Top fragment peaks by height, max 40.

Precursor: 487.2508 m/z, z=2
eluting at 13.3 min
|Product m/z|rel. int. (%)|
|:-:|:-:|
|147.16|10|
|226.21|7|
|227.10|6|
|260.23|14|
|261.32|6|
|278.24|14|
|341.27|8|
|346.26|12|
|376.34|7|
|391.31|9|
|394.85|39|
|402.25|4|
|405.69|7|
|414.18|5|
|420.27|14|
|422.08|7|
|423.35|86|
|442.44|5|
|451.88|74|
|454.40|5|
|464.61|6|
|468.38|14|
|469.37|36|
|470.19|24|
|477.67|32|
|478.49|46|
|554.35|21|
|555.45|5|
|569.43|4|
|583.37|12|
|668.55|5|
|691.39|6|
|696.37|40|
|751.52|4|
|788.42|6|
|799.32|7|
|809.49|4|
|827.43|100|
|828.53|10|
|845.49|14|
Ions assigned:
147.16,y1
278.24,y2
391.31,y3
554.35,y4
691.39,y5
346.26,y5 2+
788.42,y6
394.85,y6 2+
845.49,y7
423.35,y7 2+
451.88,y8 2+
420.27,b5
583.37,b6
696.37,b7
827.43,b8
260.23,y2-H2O
402.25,b5-H2O
809.49,b8-H2O
478.49,precursor-H2O 2+
555.45,y4 M+1
828.53,b8 M+1
Top candidate: AGGPHYLMK (0.99)
PTMs: none; Molecular formula: C44H68N12O11S; Calculated monoisotopic mass: 972.4851 Da; Precursor mass error: +2.0 ppm; Backbone bonds with an ion: 8 of 8; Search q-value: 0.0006; Precursor neutral mass: 972.487 Da

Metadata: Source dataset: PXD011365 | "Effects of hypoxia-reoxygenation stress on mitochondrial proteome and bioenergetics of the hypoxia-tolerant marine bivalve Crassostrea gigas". organism=Magallana gigas. Recorded for this sample: material: gill mitochondria. Protease for the digest: trypsin. Precursor fragmentation: CID. Fragments were measured at unit resolution, so match them within 0.5 m/z.